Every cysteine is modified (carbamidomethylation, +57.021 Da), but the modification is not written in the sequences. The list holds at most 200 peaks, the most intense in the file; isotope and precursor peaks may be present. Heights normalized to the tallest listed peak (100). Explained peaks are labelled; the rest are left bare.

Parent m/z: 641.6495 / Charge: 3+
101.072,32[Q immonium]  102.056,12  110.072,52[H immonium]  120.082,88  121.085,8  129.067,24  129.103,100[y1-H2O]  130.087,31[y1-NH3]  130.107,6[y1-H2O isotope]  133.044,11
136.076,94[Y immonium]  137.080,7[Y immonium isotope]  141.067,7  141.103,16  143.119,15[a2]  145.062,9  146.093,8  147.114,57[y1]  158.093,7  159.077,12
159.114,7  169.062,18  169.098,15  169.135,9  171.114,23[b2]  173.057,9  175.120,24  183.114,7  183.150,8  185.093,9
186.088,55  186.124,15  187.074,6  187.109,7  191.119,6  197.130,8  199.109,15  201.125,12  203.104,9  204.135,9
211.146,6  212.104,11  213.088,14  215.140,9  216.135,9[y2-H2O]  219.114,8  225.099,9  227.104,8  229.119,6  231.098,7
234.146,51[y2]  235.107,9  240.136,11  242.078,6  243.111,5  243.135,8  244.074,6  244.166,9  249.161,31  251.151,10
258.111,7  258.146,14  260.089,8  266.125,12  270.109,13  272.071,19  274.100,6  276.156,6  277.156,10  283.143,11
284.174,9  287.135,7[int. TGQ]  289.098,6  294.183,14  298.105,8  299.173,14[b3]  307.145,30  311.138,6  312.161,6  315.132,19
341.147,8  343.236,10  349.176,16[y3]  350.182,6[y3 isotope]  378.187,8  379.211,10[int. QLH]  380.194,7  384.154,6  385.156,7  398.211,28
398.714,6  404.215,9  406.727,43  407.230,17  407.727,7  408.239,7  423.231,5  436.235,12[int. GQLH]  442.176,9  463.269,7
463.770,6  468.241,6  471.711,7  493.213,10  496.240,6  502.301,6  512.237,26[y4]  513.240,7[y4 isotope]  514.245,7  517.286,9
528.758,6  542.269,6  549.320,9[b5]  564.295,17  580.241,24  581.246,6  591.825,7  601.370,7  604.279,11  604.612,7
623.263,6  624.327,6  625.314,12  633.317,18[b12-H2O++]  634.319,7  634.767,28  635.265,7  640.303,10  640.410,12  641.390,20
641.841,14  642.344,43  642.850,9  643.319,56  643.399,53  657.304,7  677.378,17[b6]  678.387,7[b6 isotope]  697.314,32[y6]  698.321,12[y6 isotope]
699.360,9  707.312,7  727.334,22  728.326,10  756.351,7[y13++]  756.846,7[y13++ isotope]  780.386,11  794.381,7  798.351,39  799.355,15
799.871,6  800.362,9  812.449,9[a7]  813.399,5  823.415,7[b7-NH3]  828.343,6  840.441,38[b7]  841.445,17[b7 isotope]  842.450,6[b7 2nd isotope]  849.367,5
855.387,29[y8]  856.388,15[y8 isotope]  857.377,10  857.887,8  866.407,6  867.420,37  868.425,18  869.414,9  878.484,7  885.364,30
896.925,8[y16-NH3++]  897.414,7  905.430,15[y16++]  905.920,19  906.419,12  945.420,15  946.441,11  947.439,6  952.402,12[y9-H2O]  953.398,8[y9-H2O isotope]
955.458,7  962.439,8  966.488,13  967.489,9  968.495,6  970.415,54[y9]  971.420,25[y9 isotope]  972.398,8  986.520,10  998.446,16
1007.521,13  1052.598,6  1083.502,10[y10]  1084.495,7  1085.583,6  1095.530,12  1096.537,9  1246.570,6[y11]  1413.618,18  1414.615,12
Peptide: IGQLHQYLN(deam)GTGQYDSK, 0.99
Mods: deamidation on N9 | Molecular formula: C84H127N23O29 | Calculated monoisotopic mass: 1921.9170 Da | Precursor mass error: +5.0 ppm | Explained intensity: 33% | Observed mass: 1921.927 Da

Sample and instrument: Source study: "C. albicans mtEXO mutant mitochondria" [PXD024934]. Biological source: Candida albicans. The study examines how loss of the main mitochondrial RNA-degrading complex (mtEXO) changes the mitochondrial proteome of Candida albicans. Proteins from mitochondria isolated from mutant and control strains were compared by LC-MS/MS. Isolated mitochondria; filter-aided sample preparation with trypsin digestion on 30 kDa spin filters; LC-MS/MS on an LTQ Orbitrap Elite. Sample conditions: material: isolated mitochondria; extract: FASP trypsin digest. Protein cleavage by trypsin. Setup: LTQ Orbitrap Elite, HCD.